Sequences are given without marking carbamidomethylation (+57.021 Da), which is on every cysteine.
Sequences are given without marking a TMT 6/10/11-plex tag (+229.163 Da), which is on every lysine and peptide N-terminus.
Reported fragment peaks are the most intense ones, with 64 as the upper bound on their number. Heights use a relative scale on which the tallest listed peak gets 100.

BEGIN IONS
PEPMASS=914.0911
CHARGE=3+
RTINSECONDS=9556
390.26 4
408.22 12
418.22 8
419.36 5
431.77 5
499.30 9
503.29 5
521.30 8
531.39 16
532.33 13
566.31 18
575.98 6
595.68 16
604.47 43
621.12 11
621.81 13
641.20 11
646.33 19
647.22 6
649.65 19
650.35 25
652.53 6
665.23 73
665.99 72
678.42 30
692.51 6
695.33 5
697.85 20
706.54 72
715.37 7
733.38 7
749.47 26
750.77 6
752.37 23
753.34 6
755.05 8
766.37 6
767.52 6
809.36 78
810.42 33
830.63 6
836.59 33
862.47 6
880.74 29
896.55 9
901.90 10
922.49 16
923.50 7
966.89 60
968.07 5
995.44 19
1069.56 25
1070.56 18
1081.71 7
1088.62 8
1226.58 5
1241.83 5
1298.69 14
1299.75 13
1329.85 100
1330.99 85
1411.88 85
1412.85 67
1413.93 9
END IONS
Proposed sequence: GPDFSFSNCGLPYFIGGEFEDR (0.99)
Mods: only the fixed ones; Elemental formula: C122[13C]4H175N28[15N]O38S; Calculated mass: 2739.2478 Da; Error: +1.3 ppm; Neutral mass: 2739.251 Da; Residues the ladder does not order: G1-D3, F6-N8, C9-G10, F19-R22
Interpreted peaks: [(566.31, "y_4"), (695.33, "y_5"), (752.37, "y_6"), (809.36, "y_7"), (922.49, "y_8"), (1069.56, "y_9"), (1329.85, "y_11"), (665.23, "y_11(2+)"), (830.63, "y_14(2+)"), (499.30, "b_3"), (646.33, "b_4"), (733.38, "b_5"), (1081.71, "b_8"), (1298.69, "b_10"), (706.54, "b_11(2+)"), (755.05, "b_12(2+)"), (836.59, "b_13(2+)"), (966.89, "b_15(2+)"), (715.37, "b_5-H2O"), (862.47, "b_6-H2O"), (995.44, "b_16(2+) or y_17-H2O(2+)"), (647.22, "b_4 iso1"), (753.34, "y_6 iso1"), (810.42, "y_7 iso1"), (923.50, "y_8 iso1"), (1070.56, "y_9 iso1"), (1299.75, "b_10 iso1"), (1330.99, "y_11 iso1")]

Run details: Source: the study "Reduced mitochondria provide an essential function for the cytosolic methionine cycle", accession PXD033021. Sampled organism(s): Paratrimastix pyriformis. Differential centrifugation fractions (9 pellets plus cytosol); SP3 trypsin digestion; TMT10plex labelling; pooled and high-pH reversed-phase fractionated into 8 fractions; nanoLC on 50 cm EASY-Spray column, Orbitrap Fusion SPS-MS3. Recorded for this sample: material: cells; tmt channels: differential centrifugation subcellular fractions (LOPIT). Protein cleavage by trypsin. Spectra were acquired by CID fragmentation; the instrument was Orbitrap Fusion. Fragments were measured at unit resolution, so match them within 0.5 m/z.